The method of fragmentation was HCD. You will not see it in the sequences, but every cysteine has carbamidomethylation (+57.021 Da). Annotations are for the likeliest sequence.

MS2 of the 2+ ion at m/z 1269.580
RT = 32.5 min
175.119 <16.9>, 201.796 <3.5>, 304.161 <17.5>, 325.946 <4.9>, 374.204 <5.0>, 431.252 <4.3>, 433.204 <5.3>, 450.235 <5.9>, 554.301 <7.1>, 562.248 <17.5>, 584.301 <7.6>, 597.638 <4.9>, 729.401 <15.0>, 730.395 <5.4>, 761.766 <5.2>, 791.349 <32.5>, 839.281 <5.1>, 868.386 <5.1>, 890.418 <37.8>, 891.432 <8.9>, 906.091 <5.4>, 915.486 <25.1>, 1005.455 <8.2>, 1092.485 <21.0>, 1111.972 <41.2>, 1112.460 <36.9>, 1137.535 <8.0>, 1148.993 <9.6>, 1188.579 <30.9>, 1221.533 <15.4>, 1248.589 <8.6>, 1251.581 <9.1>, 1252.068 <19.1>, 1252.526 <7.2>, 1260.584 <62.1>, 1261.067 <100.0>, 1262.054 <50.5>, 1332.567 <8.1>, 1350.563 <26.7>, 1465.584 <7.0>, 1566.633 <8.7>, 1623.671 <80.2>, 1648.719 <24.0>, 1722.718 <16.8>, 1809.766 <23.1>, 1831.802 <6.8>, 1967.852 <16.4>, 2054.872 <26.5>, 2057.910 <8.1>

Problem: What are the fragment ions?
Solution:
175.119 y1
304.161 y2
433.204 y3
554.301 b5-NH3
562.248 y4
729.401 b7
791.349 y6
890.418 y7
915.486 b9
1005.455 y8
1092.485 y9
1148.993 y21++
1188.579 b12
1221.533 y10
1260.584 p-H2O++
1261.067 p-NH3++
1332.567 y11-H2O
1350.563 y11
1465.584 y12
1566.633 y13
1623.671 y14
1648.719 b16
1722.718 y15
1809.766 y16
1831.802 b18-NH3
1967.852 y18
2054.872 y19

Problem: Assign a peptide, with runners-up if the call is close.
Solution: KLNQSGTSVGTDEESDVTQEEER [confident]

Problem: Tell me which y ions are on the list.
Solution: y1, y2, y3, y4, y6, y7, y8, y9, y10, y11, y12, y13, y14, y15, y16, y18, y19 and y21.

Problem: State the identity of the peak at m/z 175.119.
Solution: That's y1 at m/z 175.119, in other words the last residue (R), charge 1+.

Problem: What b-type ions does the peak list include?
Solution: b7, b9, b12 and b16.